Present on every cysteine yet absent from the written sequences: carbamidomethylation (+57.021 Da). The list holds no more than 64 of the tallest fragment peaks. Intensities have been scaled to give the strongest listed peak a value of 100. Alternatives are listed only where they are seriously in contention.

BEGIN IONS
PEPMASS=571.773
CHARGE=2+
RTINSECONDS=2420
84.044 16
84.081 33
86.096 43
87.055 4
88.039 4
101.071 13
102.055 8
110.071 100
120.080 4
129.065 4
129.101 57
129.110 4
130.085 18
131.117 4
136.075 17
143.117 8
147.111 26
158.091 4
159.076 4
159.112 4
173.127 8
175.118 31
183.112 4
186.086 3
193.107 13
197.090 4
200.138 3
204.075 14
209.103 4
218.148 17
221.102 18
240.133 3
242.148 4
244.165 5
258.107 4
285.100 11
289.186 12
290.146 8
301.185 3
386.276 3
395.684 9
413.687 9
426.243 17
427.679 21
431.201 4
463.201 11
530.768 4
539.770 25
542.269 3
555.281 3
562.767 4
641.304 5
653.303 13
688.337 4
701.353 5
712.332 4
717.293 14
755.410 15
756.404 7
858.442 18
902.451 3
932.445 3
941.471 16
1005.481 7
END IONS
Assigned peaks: Imm-H at 110.071 | y1-H2O at 129.101 | Imm-L/I at 86.096 | Imm-K-NH3 at 84.081 | y1 at 147.111 | parent-CH4SO(2+) at 539.770 | b7(2+) at 427.679 | y1-NH3 at 130.085 | y8 at 858.442 | b2-CH4SO at 221.102 | y2 at 218.148 | y4 at 426.243 | b6 at 717.293 | b6-CH4SO at 653.303 | y3 at 289.186 | b8(2+) at 463.201 | b2 at 285.100 | y9 at 1005.481 | parent-H2O(2+) at 562.767 | internal HA at 209.103 | Imm-F at 120.080 | Imm-D at 88.039 | y6 at 688.337 | y2-H2O at 200.138
Putative peptide: HM(ox)GLFDHAAK (confident, 99%)
Mods: oxidation on M2
Chemical formula: C50H75N15O14S
Calculated mass: 1141.5339 Da
Explained intensity: 63%
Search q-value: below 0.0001
Source protein: Isocitrate dehydrogenase [NAD] subunit alpha, mitochondrial (Idh3a, Q9D6R2)
Location: 317-326
Precursor neutral mass: 1141.531 Da

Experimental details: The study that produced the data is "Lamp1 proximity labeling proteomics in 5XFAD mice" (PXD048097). The sample material stems from Mus musculus. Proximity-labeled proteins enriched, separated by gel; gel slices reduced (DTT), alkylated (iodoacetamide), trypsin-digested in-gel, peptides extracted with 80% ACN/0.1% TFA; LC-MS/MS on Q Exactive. Sample details: treatment: proximity labeling with Lamp1 bait. The digesting enzyme was trypsin. MS instrument: Q Exactive | fragmentation: HCD.